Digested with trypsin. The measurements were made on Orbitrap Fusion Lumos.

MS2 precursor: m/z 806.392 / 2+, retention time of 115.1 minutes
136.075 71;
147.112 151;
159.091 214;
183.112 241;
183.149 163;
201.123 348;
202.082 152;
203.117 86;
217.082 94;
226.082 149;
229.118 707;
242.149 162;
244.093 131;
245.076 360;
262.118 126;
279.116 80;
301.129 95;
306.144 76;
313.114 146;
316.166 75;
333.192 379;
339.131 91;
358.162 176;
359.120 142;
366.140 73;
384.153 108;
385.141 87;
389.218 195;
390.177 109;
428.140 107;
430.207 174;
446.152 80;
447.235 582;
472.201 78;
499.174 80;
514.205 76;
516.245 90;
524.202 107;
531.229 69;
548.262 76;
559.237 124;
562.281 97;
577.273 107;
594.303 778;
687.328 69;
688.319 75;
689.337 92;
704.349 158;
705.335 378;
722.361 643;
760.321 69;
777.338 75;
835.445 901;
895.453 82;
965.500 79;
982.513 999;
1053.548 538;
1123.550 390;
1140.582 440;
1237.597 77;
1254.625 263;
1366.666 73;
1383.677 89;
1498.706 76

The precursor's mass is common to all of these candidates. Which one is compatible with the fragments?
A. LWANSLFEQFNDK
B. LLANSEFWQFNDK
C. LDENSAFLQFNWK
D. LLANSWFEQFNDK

LDENSAFLQFNWK (C).

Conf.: 0.99
Peak labels: 147.112 y1, 159.091 Imm-W, 201.123 a2, 202.082 NS internal, 217.082 DE-CO internal, 226.082 EN-H2O internal, 229.118 b2, 242.149 LQ internal, 244.093 EN internal, 245.076 DE internal, 262.118 FN internal, 301.129 NW internal, 306.144 SAF internal, 316.166 y2-NH3, 333.192 y2, 358.162 b3, 359.120 DEN internal, 389.218 FLQ internal, 390.177 QFN internal, 430.207 y3-NH3, 446.152 DENS internal, 447.235 y3, 472.201 b4, 559.237 b5, 562.281 y9-NH3++, 577.273 y4-NH3, 594.303 y4, 705.335 y5-NH3, 722.361 y5, 760.321 b7-NH3, 777.338 b7, 835.445 y6, 982.513 y7, 1053.548 y8, 1123.550 y9-NH3, 1140.582 y9, 1237.597 y10-NH3, 1254.625 y10, 1383.677 y11, 1498.706 y12